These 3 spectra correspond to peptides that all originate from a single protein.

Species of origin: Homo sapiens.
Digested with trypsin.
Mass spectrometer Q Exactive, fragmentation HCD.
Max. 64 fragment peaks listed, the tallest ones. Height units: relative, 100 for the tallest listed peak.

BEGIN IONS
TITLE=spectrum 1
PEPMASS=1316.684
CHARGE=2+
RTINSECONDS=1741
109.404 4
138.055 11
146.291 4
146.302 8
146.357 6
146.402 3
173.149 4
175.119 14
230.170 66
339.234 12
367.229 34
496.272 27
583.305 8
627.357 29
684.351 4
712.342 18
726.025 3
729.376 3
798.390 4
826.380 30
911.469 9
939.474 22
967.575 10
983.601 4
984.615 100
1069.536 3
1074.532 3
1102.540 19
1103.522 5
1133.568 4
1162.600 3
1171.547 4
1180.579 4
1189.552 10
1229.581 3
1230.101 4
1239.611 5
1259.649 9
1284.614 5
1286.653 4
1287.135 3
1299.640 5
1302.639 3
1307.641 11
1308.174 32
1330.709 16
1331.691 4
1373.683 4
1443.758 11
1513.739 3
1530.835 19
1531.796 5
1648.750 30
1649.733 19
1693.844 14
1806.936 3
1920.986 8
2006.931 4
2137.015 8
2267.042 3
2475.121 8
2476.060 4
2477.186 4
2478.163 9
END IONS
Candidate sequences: {"(tmt)-HESENLYSIAC(cam)DK(tmt)PQQVR": "very high, 99%"}
Annotation: 175.119 is y1, 230.170 is tag ion, 339.234 is a1, 367.229 is b1, 496.272 is b2, 583.305 is b3, 627.357 is y5, 684.351 is a4, 712.342 is b4, 798.390 is a5, 826.380 is b5, 939.474 is b6, 967.575 is y6-NH3, 984.615 is y6, 1102.540 is b7, 1133.568 is y17++, 1171.547 is b8-H2O, 1189.552 is b8, 1259.649 is y8, 1302.639 is b9, 1308.174 is p-NH3++, 1330.709 is y9, 1373.683 is b10, 1530.835 is y11, 1648.750 is b12, 1920.986 is y14

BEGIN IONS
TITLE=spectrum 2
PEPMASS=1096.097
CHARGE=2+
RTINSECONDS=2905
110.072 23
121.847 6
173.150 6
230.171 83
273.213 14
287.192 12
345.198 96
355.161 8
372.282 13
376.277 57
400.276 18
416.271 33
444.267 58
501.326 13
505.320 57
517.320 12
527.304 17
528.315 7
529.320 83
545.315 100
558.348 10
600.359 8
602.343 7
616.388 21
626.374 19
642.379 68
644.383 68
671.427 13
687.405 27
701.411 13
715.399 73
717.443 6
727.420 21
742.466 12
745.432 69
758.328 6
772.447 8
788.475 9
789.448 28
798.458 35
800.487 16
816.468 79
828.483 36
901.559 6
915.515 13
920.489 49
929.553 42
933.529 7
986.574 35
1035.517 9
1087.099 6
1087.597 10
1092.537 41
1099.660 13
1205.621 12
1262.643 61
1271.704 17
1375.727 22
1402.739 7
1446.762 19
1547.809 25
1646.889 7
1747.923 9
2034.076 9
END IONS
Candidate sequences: {"(tmt)-DVTVTAIGIGDMFHEK(tmt)": "very high, 99%"}
Annotation: 110.072 is imm. H, 230.171 is tag ion, 345.198 is b1, 376.277 is y1, 416.271 is a2, 444.267 is b2, 505.320 is y2, 517.320 is a3, 527.304 is b3-H2O, 545.315 is b3, 616.388 is a4, 626.374 is b4-H2O, 642.379 is y3, 644.383 is b4, 727.420 is b5-H2O, 745.432 is b5, 788.475 is a6, 789.448 is y4, 798.458 is b6-H2O, 816.468 is b6, 901.559 is a7, 920.489 is y5, 929.553 is b7, 986.574 is b8, 1035.517 is y6, 1087.099 is p-H2O++, 1087.597 is p-H2O++ iso1, 1092.537 is y7, 1099.660 is b9, 1205.621 is y8, 1262.643 is y9, 1271.704 is b11, 1375.727 is y10, 1402.739 is b12, 1446.762 is y11, 1547.809 is y12, 1646.889 is y13, 1747.923 is y14

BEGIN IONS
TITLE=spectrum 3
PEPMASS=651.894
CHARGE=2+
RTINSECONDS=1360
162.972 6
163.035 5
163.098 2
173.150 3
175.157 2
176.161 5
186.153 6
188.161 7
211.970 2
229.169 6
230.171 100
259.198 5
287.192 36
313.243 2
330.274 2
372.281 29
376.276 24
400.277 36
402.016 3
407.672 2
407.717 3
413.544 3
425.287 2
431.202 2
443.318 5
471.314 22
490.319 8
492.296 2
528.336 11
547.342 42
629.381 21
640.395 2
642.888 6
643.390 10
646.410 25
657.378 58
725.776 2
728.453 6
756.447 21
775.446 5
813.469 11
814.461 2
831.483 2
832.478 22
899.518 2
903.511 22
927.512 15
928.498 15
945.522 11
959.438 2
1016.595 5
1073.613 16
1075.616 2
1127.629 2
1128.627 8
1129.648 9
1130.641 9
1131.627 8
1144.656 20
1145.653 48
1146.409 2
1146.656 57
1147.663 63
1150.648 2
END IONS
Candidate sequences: {"(tmt)-GLAGEVGNK(tmt)": "very high, 99%"}
Annotation: 230.171 is tag ion, 259.198 is a1, 287.192 is b1, 372.281 is a2, 376.276 is y1, 400.277 is b2, 443.318 is a3, 471.314 is b3, 490.319 is y2, 528.336 is b4, 547.342 is y3, 629.381 is y4-NH3, 642.888 is p-H2O++, 646.410 is y4, 657.378 is b5, 728.453 is a6, 756.447 is b6, 775.446 is y5, 813.469 is b7, 814.461 is y6-H2O, 832.478 is y6, 899.518 is a8, 903.511 is y7, 927.512 is b8, 1016.595 is y8

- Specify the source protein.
  Collagen alpha-2(VI) chain (COL6A2, P12110).

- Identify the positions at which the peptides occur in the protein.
  GLAGEVGNK (454-462), DVTVTAIGIGDMFHEK (751-766), HESENLYSIACDKPQQVR (767-784).

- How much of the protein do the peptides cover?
  covered=43; length=1019 residues; coverage=4%